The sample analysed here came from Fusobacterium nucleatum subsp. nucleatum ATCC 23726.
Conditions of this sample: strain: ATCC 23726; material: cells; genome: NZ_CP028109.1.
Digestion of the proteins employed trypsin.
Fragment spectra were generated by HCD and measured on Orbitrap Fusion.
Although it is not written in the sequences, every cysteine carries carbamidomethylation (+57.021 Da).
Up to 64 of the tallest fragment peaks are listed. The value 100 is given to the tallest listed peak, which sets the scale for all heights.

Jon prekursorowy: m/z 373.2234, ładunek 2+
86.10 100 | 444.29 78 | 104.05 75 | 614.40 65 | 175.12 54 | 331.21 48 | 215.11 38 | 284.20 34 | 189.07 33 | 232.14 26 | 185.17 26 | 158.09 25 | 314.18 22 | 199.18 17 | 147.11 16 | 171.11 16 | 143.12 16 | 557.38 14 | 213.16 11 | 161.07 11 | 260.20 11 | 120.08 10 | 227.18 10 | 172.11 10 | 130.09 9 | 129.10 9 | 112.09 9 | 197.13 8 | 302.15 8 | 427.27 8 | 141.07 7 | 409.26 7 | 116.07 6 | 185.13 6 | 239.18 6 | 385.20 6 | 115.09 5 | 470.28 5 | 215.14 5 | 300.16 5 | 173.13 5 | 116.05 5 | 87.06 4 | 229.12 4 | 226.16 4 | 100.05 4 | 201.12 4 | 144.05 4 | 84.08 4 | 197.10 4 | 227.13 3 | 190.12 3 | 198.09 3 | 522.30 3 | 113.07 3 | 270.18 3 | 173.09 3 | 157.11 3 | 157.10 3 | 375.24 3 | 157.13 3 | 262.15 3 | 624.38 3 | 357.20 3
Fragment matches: 175.12 [y(1) +R], 232.14 [y(2) +G], 331.21 [y(3) +V], 444.29 [y(4) +L], 557.38 [y(5) +I], 614.40 [y(6) +G], 189.07 [b(2) +MG], 302.15 [b(3) +I], 157.11 [y(1)-H2O], 158.09 [y(1)-NH3], 215.11 [y(2)-NH3], 314.18 [y(3)-NH3], 427.27 [y(4)-NH3], 161.07 [a(2)], 129.10 [internal VG-CO], 143.12 [internal GI-CO], 157.10 [internal VG], 171.11 [internal GI], 185.17 [internal LV-CO], 199.18 [internal IL-CO], 213.16 [internal LV], 227.18 [internal IL], 270.18 [internal LVG], 284.20 [internal GIL], 86.10 [immonium L/I], 104.05 [immonium M], 112.09 [immonium R-NH3]
Potential peptides: {"MGILVGR": 0.99}
PTMs: none; Cleavages seen: 6 of 6; Protein's organism: Fusobacterium nucleatum; Measured neutral mass: 744.432 Da; Residues the ladder does not order: none